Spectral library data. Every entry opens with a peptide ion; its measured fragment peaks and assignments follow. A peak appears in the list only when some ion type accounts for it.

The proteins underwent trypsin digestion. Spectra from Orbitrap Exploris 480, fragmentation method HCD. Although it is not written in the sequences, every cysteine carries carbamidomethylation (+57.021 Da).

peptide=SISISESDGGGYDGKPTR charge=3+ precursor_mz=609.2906
	136.08;37 <immonium Y>
	173.13;999 <a2>
	175.12;133 <y1>
	189.09;43 <internal-SE-CO>
	201.12;329 <b2>
	217.08;76 <internal-SE>
	270.15;117 <b3-H2O>
	288.15;147 <b3>
	373.22;141 <y3>
	504.24;61 <y10++>
	558.34;88 <y5>
	605.28;117 <y12++>
	669.80;78 <y13++>
	713.31;323 <y14++>
	769.85;39 <y15++>
	813.37;190 <y16++>
	893.43;31 <y8>
	950.45;41 <y9>
	1007.49;115 <y10>
	1122.51;51 <y11>
	1209.55;84 <y12>
	1425.61;47 <y14>
How sure: almost certain, 99%

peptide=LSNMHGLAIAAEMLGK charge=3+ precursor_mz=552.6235
	102.05;249 <immonium E>
	104.05;234 <immonium M>
	110.07;312 <immonium H>
	129.10;409 <y1-H2O>
	130.09;142 <y1-NH3>
	147.11;299 <y1>
	173.13;402 <a2>
	201.12;317 <b2>
	204.13;390 <y2>
	317.22;202 <y3>
	448.26;239 <y4>
	577.31;315 <y5>
	648.34;590 <y6>
	719.37;999 <y7>
	753.37;149 <b7>
	824.41;931 <b8>
	832.45;179 <y8>
	903.49;143 <y9>
	937.50;158 <b9>
	1073.61;134 <y11>
How sure: almost certain, 99%

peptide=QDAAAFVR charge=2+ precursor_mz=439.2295
	101.07;276 <a1>
	120.08;339 <immonium F>
	158.09;149 <y1-NH3>
	175.12;790 <y1>
	226.08;210 <b2-H2O>
	227.07;173 <b2-NH3>
	244.09;145 <b2>
	274.19;253 <y2>
	298.10;334 <b3-NH3>
	369.14;242 <b4-NH3>
	421.26;517 <y3>
	430.22;774 <precursor-H2O++>
	492.29;999 <y4>
	563.33;579 <y5>
	634.37;650 <y6>
	749.39;247 <y7>
How sure: almost certain, 99%